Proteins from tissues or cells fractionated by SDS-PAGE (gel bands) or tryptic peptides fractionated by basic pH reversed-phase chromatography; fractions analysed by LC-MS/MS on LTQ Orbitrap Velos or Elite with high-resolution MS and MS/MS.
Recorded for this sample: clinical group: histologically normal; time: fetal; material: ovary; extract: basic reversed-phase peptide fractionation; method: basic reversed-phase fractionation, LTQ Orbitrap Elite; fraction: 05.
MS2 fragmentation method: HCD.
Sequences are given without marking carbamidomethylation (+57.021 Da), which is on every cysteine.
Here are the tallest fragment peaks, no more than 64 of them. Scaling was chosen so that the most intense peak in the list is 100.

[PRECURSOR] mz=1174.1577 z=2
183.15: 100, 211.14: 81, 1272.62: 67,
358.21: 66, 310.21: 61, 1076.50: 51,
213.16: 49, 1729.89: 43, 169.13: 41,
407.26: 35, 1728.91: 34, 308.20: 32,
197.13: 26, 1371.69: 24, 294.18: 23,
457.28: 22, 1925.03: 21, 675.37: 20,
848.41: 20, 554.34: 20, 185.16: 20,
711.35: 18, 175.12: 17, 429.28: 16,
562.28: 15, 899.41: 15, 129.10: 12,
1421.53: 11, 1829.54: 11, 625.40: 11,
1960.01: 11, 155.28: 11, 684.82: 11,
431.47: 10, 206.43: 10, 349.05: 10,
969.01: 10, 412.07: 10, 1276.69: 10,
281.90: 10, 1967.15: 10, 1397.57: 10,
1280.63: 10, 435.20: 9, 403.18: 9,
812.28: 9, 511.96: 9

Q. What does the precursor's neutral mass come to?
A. The calculation (m/z − 1.00728) × 2 returns 2346.301 Da.

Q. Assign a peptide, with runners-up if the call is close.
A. VLPIPVPIFVPVPMHLYCQK
Confidence: secure
Alternatives: none

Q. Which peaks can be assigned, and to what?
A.
* 129.10 = y1-H2O
* 185.16 = a2
* 213.16 = b2
* 294.18 = internal PVP
* 308.20 = internal PIP
* 310.21 = b3
* 358.21 = internal PIF
* 407.26 = internal PIPV
* 435.20 = y3
* 457.28 = internal VPIF
* 554.34 = internal PVPIF
* 562.28 = internal PVPMH
* 675.37 = internal PVPMHL
* 711.35 = y5
* 848.41 = y6
* 1076.50 = y8
* 1272.62 = y10
* 1371.69 = y11
* 1728.91 = y14
* 1925.03 = y16

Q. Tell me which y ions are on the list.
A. y3, y5, y6, y8, y10, y11, y14 and y16.